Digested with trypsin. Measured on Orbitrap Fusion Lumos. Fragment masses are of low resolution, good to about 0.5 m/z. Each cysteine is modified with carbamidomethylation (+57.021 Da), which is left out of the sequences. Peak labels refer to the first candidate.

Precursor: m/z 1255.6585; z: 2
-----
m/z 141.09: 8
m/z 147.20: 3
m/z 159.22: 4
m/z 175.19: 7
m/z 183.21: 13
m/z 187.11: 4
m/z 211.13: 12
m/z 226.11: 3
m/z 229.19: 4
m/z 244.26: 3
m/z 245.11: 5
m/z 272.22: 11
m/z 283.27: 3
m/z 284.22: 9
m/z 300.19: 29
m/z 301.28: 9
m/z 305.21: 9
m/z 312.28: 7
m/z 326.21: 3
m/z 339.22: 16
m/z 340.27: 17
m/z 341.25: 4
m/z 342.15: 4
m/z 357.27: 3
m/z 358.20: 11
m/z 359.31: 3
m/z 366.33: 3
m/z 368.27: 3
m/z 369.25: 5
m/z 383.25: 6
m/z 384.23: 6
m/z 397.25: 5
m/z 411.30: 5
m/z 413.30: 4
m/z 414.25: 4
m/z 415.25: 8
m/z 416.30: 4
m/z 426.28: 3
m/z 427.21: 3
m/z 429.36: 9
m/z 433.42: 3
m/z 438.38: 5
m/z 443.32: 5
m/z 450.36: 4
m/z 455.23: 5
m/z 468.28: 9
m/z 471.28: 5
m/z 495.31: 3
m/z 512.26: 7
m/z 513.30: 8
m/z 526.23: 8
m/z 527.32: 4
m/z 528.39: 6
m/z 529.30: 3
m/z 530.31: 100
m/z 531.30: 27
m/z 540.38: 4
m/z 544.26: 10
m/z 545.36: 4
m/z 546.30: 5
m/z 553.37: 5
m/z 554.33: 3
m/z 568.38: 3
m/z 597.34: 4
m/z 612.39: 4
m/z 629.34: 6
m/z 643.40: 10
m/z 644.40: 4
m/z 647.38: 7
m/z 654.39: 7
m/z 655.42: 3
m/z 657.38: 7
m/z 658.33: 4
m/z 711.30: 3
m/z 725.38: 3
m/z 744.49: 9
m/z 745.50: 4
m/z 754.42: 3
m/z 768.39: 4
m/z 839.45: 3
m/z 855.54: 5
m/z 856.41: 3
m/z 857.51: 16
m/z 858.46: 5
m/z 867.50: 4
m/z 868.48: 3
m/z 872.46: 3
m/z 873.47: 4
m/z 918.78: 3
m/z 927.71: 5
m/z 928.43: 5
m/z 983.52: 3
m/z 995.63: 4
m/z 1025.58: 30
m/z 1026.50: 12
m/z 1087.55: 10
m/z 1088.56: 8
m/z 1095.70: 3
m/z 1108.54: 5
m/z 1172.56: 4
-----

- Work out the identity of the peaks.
  147.20 = y1 +K | 305.21 = y3 +GT | 530.31 = y5 +PQ | 643.40 = y6 +L | 744.49 = y7 +T | 872.46 = y8 +Q | 1087.55 = y10 +SQ | 300.19 = b2 +LW | 413.30 = b3 +L | 528.39 = b4 +D | 657.38 = b5 +E | 754.42 = b6 +P | 867.50 = b7 +L | 995.63 = b8 +Q | 415.25 = y4-H2O | 512.26 = y5-H2O | 513.30 = y5-NH3 | 272.22 = a2 | 629.34 = a5 | 839.45 = a7 | 531.30 = y5 iso1 | 644.40 = y6 iso1 | 658.33 = b5 iso1 | 745.50 = y7 iso1 | 1088.56 = y10 iso1

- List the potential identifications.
  LWLDEPLQVDTLSQQTLPQGTK
Conf.: 99%

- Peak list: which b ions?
  b2, b3, b4, b5, b6, b7 and b8.

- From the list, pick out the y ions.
  y1, y3, y5, y6, y7, y8 and y10.

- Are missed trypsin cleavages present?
  There are none.